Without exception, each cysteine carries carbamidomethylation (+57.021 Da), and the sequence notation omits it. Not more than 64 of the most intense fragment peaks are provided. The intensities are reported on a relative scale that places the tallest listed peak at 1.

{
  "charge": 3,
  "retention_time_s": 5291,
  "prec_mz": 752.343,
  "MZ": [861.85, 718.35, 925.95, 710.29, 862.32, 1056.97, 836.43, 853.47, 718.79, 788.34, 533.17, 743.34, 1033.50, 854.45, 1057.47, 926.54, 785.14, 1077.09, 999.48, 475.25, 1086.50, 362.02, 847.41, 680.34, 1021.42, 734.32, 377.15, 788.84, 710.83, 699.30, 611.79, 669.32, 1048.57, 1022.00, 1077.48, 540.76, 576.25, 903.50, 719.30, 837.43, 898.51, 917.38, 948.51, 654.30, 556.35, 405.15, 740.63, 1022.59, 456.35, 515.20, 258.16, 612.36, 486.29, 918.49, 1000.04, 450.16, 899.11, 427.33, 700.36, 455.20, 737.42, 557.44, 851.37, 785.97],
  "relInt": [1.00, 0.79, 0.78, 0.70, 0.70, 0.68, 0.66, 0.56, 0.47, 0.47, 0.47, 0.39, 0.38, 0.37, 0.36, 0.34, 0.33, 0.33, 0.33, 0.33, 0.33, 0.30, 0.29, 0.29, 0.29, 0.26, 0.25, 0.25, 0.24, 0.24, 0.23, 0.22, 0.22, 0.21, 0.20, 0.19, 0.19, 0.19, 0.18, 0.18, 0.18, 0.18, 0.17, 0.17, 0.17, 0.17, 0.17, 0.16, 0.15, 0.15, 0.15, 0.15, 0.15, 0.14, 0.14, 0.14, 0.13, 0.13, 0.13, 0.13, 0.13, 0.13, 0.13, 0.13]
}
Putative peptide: AADFQFRPM[Oxidation]AADAM[Oxidation]SYFVGK
Reliability: confident, 99%
Modified residues: oxidation on M9 and oxidation on M14 | Cleavages seen: 13 of 19 | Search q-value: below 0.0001 | From protein: Uncharacterized protein (AB1Y20_011558, A0AB34IJH0) | Residues: 120-139 | Observed mass: 2254.007 Da | Stretches of unproven order: P8-M9, S15-Y16, F17-K20
Peak labels: 258.16 -> b3; 405.15 -> b4; 450.16 -> y4; 515.20 -> b5-H2O; 533.17 -> b5; 540.76 -> b9++; 576.25 -> b10++; 611.79 -> b11++; 669.32 -> b12++; 680.34 -> b6; 700.36 -> y6; 710.29 -> y13++; 788.34 -> y14++; 836.43 -> b7; 837.43 -> b7 M+1; 847.41 -> y7; 861.85 -> y15++; 903.50 -> b16++; 918.49 -> y8; 925.95 -> y16++; 999.48 -> y17++; 1033.50 -> y9; 1056.97 -> y18++

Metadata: Derived from Prymnesium parvum. Conditions of this sample: strain: 12B1; material: lyophilized cell pellet; extract: tryptic peptides (urea/SDS lysate). Enzyme used for proteolysis: trypsin. Peptides were fragmented with CID and the spectra were recorded on Orbitrap Fusion. Fragment m/z values are accurate only to about 0.5.